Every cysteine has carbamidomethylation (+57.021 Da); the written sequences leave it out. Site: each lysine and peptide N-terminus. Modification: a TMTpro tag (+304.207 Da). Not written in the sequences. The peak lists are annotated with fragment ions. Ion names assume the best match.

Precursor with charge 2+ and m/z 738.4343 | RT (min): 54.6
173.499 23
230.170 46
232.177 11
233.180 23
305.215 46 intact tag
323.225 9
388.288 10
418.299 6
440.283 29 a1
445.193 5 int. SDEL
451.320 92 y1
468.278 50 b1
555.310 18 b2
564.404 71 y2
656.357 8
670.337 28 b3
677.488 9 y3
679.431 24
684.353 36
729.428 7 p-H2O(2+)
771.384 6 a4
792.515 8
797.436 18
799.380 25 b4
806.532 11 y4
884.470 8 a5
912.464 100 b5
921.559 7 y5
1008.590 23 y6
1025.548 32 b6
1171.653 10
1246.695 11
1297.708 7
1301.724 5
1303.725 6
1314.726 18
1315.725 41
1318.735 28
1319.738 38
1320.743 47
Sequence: YSDELLK (confidence 99%)
Mods: only the fixed ones; Calculated monoisotopic mass: 1474.8528 Da; Intensity explained: 57%; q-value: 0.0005; Residues whose order the peaks leave open: none

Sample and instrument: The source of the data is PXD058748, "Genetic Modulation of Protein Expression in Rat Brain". This one is from Rattus norvegicus. Sample details: material: whole brain. Digestion was done with trypsin. Acquisition: HCD on Orbitrap Fusion.